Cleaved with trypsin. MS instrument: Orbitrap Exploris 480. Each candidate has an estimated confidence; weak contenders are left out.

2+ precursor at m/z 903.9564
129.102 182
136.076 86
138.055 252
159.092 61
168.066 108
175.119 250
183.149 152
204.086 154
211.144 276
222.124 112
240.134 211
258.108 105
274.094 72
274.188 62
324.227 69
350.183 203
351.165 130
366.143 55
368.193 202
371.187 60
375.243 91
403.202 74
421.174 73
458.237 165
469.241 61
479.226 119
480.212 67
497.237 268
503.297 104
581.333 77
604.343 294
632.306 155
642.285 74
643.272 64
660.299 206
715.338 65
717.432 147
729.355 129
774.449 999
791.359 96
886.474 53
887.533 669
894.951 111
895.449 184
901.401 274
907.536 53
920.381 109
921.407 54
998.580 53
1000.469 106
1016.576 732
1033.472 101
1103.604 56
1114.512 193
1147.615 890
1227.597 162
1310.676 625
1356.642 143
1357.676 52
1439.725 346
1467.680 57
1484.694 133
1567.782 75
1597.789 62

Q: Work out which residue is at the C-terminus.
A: Arginine, written R.

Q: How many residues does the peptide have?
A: Peptide length = 15 residues.

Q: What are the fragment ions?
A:
y1 175.119
y2 274.188
y4 503.297
y5 604.343
y6 717.432
y7 774.449
y8 887.533
y9 1016.576
y10 1147.615
y11 1310.676
y12 1439.725
y13 1567.782
b2 240.134
b3 368.193
b4 497.237
b5 660.299
b7 920.381
b8 1033.472
b2-H2O 222.124
b3-H2O 350.183
b3-NH3 351.165
b4-H2O 479.226
b4-NH3 480.212
b5-H2O 642.285
b5-NH3 643.272
a4 469.241
a5 632.306
prec-H2O++ 894.951
prec-NH3++ 895.449
int. QE 258.108
int. QEY 421.174
imm Y 136.076

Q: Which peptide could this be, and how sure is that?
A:
#1 [-17.0265]-QKQEYMELGLTQTVR (99%)